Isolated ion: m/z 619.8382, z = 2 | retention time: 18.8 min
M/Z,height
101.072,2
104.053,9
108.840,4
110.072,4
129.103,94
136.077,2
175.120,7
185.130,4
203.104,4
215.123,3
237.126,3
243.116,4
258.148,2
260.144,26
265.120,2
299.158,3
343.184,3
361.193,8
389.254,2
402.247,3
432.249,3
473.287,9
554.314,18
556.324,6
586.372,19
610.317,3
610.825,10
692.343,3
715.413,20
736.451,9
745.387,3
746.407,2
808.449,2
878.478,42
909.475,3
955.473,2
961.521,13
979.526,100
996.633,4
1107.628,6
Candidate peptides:
* MKTYELANLR | 99%
Modifications: none; Mass error: +10.4 ppm; Share of listed intensity explained: 66%; Bonds covered: 8 of 9; Protein match: Elongation factor G (DEACI_2069, A0A8S0VWZ4); Taxon: Acididesulfobacillus acetoxydans
Annotated peaks:
immonium M	104.053
immonium Y	136.077
y1	175.120
internal LA	185.130
internal TY-CO	237.126
b2-NH3	243.116
b2	260.144
internal TY	265.120
b3-H2O	343.184
b3	361.193
y3	402.247
y4	473.287
y9(2+)	554.314
y5	586.372
prec-H2O(2+)	610.825
y6	715.413
y7	878.478
y8-H2O	961.521
y8	979.526
y9	1107.628

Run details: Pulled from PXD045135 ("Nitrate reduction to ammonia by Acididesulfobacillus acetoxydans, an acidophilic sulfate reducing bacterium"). Sample species: Acididesulfobacillus acetoxydans. Conditions of this sample: strain: DSM 29876; material: cells; medium: anoxic basal medium with glycerol and yeast extract; time: mid-exponential phase; treatment: nitrate as electron acceptor (20 mM nitrate). Digestion was done with trypsin. Peptides were fragmented with HCD and the spectra were recorded on Orbitrap Exploris 480.